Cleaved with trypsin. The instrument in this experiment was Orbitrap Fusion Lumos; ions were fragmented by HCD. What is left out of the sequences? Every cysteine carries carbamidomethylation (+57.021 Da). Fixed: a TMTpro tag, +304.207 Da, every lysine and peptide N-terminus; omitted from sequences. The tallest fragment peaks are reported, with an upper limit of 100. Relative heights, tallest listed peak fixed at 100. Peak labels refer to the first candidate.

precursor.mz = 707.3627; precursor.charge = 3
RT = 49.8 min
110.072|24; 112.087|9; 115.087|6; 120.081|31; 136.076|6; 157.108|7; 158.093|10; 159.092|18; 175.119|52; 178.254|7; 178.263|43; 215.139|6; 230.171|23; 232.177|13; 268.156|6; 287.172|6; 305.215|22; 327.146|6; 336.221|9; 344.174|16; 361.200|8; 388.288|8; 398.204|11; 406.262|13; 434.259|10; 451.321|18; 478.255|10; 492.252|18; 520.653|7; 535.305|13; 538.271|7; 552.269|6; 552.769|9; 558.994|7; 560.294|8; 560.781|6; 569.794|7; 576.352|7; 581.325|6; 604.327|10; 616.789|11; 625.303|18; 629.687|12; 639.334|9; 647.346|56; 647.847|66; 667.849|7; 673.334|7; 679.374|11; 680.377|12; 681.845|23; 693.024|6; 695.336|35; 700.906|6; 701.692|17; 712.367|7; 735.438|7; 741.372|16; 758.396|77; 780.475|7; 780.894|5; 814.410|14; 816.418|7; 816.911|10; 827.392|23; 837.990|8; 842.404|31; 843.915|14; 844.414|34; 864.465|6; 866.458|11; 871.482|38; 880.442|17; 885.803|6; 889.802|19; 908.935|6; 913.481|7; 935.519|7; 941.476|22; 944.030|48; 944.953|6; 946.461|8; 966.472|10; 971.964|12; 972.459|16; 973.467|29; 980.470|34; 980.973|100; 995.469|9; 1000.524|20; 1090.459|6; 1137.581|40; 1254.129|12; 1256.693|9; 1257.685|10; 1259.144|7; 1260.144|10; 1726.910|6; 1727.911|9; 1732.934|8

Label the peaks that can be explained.
- immonium H, 110.072
- immonium R-NH3, 112.087
- immonium F, 120.081
- y1-H2O, 157.108
- y1-NH3, 158.093
- immonium W, 159.092
- y1, 175.119
- intact tag, 305.215
- y2-NH3, 344.174
- y2, 361.200
- PTAQ internal, 398.204
- a1, 406.262
- b1, 434.259
- b5²⁺, 492.252
- b6-NH3²⁺, 552.269
- y4, 560.294
- b6²⁺, 560.781
- b2, 581.325
- b7-NH3²⁺, 616.789
- b7²⁺, 625.303
- y10²⁺, 647.346
- y10²⁺ iso1, 647.847
- b8-NH3²⁺, 673.334
- b8²⁺, 681.845
- p-NH3³⁺, 701.692
- b3, 712.367
- y6-NH3, 741.372
- y6, 758.396
- b10²⁺, 780.894
- b11²⁺, 816.418
- b4, 827.392
- y13²⁺, 843.915
- y7, 871.482
- b12²⁺, 880.442
- b5-NH3, 966.472
- y8, 1000.524
- y9, 1137.581

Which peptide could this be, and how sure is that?
EFMDRHEIPTAQWR
Confidence in the match: near certain
Alternative assignments: none close

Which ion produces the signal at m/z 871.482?
Ion: y7. m/z: 871.482. Corresponds to the last 7 residues (IPTAQWR), charge 1+.

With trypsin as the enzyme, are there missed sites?
Yes, 1: after R5.

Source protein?
Trifunctional purine biosynthetic protein adenosine-3 (Gart, Q64737), residues 112 to 125.